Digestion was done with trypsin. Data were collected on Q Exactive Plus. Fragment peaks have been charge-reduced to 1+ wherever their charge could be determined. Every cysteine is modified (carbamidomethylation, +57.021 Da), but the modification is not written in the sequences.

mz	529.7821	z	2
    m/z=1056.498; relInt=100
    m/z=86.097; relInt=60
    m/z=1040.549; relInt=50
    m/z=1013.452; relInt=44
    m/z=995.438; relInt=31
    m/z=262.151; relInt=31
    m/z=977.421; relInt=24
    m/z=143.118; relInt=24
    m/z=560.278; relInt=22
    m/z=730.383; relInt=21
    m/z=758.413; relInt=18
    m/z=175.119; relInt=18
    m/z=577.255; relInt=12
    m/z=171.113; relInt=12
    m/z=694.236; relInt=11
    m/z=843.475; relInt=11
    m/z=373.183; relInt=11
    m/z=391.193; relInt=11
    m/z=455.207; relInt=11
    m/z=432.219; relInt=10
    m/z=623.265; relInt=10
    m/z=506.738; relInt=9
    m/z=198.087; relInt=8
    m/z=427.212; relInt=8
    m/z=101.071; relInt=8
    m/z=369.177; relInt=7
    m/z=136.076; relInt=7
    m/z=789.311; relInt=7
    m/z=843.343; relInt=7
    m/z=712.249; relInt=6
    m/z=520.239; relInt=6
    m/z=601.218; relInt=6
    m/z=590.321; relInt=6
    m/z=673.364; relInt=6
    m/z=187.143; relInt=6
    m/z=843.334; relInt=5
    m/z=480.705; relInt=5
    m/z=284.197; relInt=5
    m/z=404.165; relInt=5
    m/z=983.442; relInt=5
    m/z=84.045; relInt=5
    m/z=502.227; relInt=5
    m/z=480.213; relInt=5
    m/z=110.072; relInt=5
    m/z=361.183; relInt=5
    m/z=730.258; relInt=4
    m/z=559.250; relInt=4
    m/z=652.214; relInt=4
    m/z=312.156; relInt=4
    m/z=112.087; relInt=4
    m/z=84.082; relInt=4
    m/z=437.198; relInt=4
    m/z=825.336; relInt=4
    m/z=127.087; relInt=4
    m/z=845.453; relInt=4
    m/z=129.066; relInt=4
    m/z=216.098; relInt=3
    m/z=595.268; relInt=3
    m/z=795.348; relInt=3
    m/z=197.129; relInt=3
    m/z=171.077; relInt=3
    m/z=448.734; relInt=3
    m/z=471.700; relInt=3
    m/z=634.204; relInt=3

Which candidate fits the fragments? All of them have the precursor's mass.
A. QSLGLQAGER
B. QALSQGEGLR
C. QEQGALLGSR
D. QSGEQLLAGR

Pick A, QSLGLQAGER. The b and y ions that match come to 8 for A, 1 for B, 2 for C and 3 for D.

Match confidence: very strong, 99%
Explained peaks: 175.12 y1 +R, 361.18 y3 +GE, 432.22 y4 +A, 560.28 y5 +Q, 673.36 y6 +L, 730.38 y7 +G, 843.48 y8 +L, 216.10 b2 +QS, 198.09 b2-H2O, 312.16 b3-NH3, 369.18 b4-NH3, 101.07 a1, 284.20 int LGL, 84.05 immonium E-H2O, 86.10 immonium L/I, 112.09 immonium R-NH3